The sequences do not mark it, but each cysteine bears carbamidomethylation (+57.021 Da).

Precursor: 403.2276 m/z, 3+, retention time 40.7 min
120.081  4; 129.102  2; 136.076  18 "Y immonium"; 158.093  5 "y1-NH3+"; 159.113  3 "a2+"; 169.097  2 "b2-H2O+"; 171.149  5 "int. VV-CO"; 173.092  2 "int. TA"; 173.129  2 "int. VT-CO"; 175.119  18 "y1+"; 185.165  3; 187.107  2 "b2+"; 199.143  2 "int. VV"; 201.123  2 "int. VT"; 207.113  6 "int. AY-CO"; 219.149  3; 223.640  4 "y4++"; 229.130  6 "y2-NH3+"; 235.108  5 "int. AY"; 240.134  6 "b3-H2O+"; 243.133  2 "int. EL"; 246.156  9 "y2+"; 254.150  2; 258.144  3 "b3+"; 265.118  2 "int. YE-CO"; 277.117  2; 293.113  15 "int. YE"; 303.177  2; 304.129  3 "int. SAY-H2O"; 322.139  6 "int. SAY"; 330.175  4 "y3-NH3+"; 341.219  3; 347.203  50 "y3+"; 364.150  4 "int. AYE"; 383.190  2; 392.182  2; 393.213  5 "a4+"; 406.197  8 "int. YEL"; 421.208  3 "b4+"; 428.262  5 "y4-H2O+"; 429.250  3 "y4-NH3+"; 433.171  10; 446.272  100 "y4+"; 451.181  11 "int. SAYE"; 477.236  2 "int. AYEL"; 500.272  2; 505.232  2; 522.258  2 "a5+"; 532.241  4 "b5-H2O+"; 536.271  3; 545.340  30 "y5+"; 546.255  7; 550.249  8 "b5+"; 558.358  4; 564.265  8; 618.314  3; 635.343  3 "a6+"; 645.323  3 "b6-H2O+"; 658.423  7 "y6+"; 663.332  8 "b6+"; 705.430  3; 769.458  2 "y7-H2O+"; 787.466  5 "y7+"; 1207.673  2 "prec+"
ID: VSAYELVVTAR, probability 0.99
PTMs: none; Precursor mass error: +0.1 ppm; Matched intensity: 85%; Measured neutral mass: 1206.661 Da; Stretches of unproven order: V1-S2

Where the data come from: Biological source: Homo sapiens. The digest was prepared with trypsin. Peptides were fragmented with HCD.